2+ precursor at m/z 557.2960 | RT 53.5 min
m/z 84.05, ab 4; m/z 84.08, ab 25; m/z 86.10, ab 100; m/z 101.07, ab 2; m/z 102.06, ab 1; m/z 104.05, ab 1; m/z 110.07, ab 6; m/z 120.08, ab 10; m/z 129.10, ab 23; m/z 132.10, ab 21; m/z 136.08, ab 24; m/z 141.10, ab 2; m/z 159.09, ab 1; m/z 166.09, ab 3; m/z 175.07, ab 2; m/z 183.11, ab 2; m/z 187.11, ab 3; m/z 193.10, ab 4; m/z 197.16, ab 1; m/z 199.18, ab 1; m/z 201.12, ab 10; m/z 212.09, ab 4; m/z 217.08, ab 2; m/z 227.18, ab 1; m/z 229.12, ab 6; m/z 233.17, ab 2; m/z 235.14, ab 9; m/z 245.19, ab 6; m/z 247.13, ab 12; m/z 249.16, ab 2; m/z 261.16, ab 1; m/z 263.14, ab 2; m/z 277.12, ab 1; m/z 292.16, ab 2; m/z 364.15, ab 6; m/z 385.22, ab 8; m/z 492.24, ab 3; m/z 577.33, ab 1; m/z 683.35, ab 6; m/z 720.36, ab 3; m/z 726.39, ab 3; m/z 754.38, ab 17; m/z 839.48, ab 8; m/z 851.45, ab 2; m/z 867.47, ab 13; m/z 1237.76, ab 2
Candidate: VYKSEFIDL
Confidence: 95%
Elemental formula: C53H80N10O16; Monoisotopic mass: 1112.5754 Da; Precursor error: +1.9 ppm; Intensity explained: 72%; Bonds covered: 4 of 8; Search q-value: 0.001; Taxon: Homo sapiens; Residues the ladder does not order: V1-Y2, K3-F6
Annotation: 132.10 (y1); 247.13 (y2); 851.45 (y7); 263.14 (b2); 754.38 (b6); 867.47 (b7); 229.12 (y2-H2O); 235.14 (a2); 726.39 (a6); 217.08 (int. SE); 233.17 (int. FI-CO); 261.16 (int. FI); 277.12 (int. EF); 292.16 (int. YK); 364.15 (int. SEF); 492.24 (int. KSEF); 84.05 (immonium E-H2O); 84.08 (immonium K-NH3); 86.10 (immonium L/I); 102.06 (immonium E); 120.08 (immonium F); 136.08 (immonium Y)

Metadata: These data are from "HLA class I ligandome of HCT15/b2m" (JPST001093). The sample analysed here came from Homo sapiens. Immunopeptidomics study profiling the HLA class I ligandome (peptides presented by HLA class I) of the colorectal cancer cell line HCT15 carrying beta-2-microglobulin (HCT15/b2m). HLA class I complexes were immunoprecipitated with the W6/32 antibody and the eluted peptides analysed by LC-MS/MS; a single run is deposited. Which protease was used? None; the peptides were measured undigested. Measurements were performed with Q Exactive as the instrument.